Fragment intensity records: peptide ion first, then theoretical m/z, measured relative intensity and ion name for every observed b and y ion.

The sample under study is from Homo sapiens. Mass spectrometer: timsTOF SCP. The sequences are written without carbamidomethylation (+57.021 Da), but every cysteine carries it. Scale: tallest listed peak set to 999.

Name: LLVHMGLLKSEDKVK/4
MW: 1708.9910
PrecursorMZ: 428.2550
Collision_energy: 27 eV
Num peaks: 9
417.240 674 y7^2
489.303 404 y4
530.324 999 y9^2
558.835 977 y10^2
618.346 662 y5
624.355 842 y11^2
651.365 584 b6
705.378 954 y6
764.449 471 b7

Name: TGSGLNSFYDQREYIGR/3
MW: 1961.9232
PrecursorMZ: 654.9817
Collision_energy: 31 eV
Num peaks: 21
232.140 527 y2
246.108 387 b3
303.130 627 b4
345.224 232 y3
397.219 550 y6^2
416.214 604 b5
461.249 999 y7^2
508.288 418 y4
518.762 434 y8^2
530.257 77 b6
600.294 604 y9^2
617.289 77 b7
637.330 441 y5
673.828 705 y10^2
717.344 960 y11^2
728.329 534 b13^2
774.365 875 y12^2
830.908 380 y13^2
859.418 635 y14^2
902.934 263 y15^2
931.445 488 y16^2

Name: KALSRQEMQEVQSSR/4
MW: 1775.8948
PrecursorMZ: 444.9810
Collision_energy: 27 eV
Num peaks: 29
200.139 31 b2
239.124 22 y4^2
262.151 89 y2
278.682 30 b5^2
288.659 48 y5^2
313.223 120 b3
342.711 76 b6^2
349.183 399 y3
400.255 16 b4
407.233 216 b7^2
417.209 29 y7^2
472.753 293 b8^2
477.242 999 y4
536.782 314 b9^2
556.357 45 b5
576.310 244 y5
601.303 240 b10^2
611.280 5 y10^2
650.838 38 b11^2
684.415 48 b6
689.331 23 y11^2
705.353 90 y6
789.389 58 y13^2
813.458 91 b7
833.411 33 y7
944.498 52 b8
964.452 11 y8
1072.557 40 b9
1201.599 36 b10

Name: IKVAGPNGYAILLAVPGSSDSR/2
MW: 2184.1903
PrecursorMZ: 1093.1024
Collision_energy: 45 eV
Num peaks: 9
262.151 662 y2
341.255 616 b3
469.313 720 b5
705.316 709 y7
804.385 999 y8
875.422 407 y9
900.494 325 b9
971.531 593 b10
988.506 581 y10

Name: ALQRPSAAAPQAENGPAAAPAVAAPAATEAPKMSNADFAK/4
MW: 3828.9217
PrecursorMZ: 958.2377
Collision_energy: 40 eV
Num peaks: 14
313.187 759 b3
365.218 656 y3
469.288 728 b4
646.341 427 b13^2
724.410 552 b7
731.873 500 b15^2
752.357 458 y7
795.447 94 b8
824.904 624 y16^2
866.484 562 b9
883.398 468 y8
886.956 916 b19^2
895.941 999 y18^2
1291.675 448 b13